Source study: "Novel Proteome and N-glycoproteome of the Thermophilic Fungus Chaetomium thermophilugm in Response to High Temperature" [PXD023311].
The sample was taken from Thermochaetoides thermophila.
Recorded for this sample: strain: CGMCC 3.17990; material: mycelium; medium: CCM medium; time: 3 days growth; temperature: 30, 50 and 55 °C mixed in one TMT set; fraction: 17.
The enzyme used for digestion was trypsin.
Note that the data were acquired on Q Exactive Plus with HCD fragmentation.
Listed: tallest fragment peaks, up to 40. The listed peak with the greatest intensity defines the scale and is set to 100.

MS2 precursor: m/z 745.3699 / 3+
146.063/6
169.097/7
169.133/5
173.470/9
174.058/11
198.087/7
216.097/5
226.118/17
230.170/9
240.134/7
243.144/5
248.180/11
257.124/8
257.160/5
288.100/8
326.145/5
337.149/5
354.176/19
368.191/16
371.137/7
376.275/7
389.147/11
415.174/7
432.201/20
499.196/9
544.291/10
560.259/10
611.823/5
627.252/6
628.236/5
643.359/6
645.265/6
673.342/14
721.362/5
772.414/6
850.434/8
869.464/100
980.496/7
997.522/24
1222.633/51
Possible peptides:
- [Acetyl]-MNTQQPAAQPQQPVIQPC[Carbamidomethyl]R, probable
Mods: acetylation on the N-terminus and carbamidomethylation on C18
Formula: C93H152N30O30S2
Mass error: +6.6 ppm
Explained intensity: 82%
Bonds covered: 11 of 18
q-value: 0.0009
Organism: Chaetomium thermophilum
Order not fixed by the main ion series: P6-Q9, P10-Q11, P17-R19
Ions assigned:
- 869.46: y7
- 1222.63: y10
- 997.52: y8
- 432.20: y3
- 354.18: int QQP
- 226.12: int QP
- 368.19: int QPAA
- 673.34: y5
- 389.15: b3
- 174.06: b1
- 560.26: y4
- 499.20: b4-H2O
- 288.10: b2
- 257.12: int QQ
- 240.13: int PAA
- 415.17: y3-NH3
- 198.09: int NT-H2O
- 371.14: b3-H2O
- 169.10: int PA
- 980.50: y8-NH3
- 627.25: b5-H2O
- 146.06: a1
- 772.41: y6
- 645.27: b5
- 628.24: b5-NH3
- 216.10: int NT
- 611.82: y10++